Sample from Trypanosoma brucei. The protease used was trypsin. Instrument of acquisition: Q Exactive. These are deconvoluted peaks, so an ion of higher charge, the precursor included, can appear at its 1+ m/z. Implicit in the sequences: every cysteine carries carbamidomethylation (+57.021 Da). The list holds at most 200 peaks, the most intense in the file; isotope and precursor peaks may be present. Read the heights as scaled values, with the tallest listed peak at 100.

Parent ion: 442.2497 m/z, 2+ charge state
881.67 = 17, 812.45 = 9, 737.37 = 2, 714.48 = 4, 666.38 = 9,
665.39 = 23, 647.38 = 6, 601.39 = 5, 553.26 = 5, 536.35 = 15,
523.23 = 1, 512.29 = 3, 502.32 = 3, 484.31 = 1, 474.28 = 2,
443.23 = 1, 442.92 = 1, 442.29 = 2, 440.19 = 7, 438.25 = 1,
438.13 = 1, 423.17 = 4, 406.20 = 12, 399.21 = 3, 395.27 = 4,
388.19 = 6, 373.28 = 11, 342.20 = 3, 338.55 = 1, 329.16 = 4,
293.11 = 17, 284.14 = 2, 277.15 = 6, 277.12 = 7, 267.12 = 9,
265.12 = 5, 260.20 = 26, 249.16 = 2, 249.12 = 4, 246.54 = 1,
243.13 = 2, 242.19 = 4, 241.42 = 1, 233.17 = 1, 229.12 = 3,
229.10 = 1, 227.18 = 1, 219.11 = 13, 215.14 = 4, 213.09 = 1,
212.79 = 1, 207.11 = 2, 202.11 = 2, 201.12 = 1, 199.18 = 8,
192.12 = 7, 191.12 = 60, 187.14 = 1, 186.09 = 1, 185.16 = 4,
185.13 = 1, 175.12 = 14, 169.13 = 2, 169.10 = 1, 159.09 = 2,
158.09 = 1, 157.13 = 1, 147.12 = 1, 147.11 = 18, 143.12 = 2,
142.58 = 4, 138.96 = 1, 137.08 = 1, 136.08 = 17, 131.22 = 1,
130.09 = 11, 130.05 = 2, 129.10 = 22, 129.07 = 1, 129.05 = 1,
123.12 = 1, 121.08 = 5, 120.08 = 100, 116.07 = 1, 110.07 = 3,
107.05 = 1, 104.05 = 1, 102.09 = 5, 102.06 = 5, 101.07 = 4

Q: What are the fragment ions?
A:
* 147.11 = y1
* 260.20 = y2
* 373.28 = y3
* 536.35 = y4
* 665.39 = y5
* 812.45 = y6
* 219.11 = b2
* 129.10 = y1-H2O
* 130.09 = y1-NH3
* 242.19 = y2-H2O
* 647.38 = y5-H2O
* 191.12 = a2
* 199.18 = internal LL-CO
* 227.18 = internal LL
* 249.16 = internal YL-CO
* 265.12 = internal EY-CO
* 277.15 = internal YL
* 293.11 = internal EY
* 388.19 = internal EYL-H2O
* 406.20 = internal EYL
* 440.19 = internal FEY
* 102.06 = immonium E
* 120.08 = immonium F
* 136.08 = immonium Y
* 121.08 = immonium F isotope
* 137.08 = immonium Y isotope
* 192.12 = a2 isotope

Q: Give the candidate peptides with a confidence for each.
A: AFEYLLK (99%)

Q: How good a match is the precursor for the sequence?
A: The theoretical value, m/z 442.2498, yields a relative error of -0.3 ppm.

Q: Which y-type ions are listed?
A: y1, y2, y3, y4, y5 and y6.